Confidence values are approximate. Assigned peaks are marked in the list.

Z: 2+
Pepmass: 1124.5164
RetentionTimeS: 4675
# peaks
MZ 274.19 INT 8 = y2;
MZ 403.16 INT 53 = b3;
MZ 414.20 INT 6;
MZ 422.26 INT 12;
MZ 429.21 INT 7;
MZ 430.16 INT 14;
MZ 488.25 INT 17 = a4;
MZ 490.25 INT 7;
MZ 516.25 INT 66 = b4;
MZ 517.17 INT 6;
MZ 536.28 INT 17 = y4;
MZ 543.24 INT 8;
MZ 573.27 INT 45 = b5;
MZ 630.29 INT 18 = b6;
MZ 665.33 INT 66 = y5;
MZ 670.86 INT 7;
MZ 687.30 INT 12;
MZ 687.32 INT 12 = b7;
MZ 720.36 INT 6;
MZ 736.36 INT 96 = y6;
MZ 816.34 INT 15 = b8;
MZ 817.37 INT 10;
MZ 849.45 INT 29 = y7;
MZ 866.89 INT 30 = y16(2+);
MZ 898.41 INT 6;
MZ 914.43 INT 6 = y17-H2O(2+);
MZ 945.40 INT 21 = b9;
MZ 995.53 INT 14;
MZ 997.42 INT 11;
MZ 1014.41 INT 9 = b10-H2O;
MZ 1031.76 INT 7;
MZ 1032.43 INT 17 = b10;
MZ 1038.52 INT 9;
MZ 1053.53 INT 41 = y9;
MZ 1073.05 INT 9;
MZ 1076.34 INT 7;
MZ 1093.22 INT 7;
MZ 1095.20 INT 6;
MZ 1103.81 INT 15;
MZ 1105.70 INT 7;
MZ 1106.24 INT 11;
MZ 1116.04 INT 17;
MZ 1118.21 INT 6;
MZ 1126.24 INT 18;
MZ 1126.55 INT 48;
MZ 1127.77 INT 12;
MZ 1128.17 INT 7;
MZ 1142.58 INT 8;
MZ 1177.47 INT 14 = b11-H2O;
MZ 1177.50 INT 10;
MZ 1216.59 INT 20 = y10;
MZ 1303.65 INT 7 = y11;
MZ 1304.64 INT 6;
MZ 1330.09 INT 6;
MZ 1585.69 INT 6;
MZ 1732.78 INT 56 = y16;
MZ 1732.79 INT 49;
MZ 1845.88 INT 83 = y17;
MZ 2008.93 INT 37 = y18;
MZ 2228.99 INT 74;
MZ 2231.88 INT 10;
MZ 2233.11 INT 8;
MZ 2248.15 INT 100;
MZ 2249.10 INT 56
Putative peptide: [Gln->pyro-Glu]-QQYIGGGEESYGFLAEDFVR [very high]
PTMs: cyclisation to pyroglutamate on the N-terminus; Molecular formula: C102H142N24O34; Calculated monoisotopic mass: 2247.0120 Da; Precursor mass error: +2.8 ppm; Intensity explained: 55%; Neutral mass: 2247.018 Da; Residues whose order the peaks leave open: Q1-Q2, G12-F13, D17-F18, V19-R20

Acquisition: Enzyme used for proteolysis: trypsin. Mass spectrometer used: timsTOF Pro.